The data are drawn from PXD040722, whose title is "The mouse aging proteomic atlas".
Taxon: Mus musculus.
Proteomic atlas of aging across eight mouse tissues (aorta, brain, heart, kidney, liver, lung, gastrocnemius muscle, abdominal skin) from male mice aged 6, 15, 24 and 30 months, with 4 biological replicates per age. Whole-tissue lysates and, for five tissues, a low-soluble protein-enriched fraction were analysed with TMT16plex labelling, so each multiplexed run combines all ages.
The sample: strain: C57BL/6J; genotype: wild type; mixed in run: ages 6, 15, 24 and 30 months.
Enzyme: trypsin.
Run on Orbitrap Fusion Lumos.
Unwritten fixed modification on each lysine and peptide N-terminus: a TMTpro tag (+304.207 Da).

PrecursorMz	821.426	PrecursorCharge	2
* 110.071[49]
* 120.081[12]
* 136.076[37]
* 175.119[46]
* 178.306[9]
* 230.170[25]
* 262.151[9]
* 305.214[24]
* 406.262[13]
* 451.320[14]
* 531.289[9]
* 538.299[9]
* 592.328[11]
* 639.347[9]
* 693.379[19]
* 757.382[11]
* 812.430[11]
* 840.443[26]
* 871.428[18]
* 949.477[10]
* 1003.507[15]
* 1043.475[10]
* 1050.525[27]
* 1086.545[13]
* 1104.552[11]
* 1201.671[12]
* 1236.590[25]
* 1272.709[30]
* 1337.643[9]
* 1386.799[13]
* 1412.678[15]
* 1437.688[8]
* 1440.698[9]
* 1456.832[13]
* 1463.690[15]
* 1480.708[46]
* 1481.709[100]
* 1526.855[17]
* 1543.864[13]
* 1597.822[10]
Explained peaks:
175.12 y1
262.15 y2
538.30 y4
639.35 y5
949.48 y7
1050.53 y8
1236.59 y10
406.26 b1
592.33 b3
693.38 b4
840.44 b5
1003.51 b6
1104.55 b7
1086.55 b7-18
120.08 imm F
136.08 imm Y
305.21 tag ion
Top candidate: TGETFYTYLSR, probability 0.99
Modifications: only the fixed ones; Chemical formula: C69[13C]7H113N15[15N]2O23; Cleavages seen: 8 of 10; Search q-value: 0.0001; Residues the ladder does not order: G2-E3, Y8-L9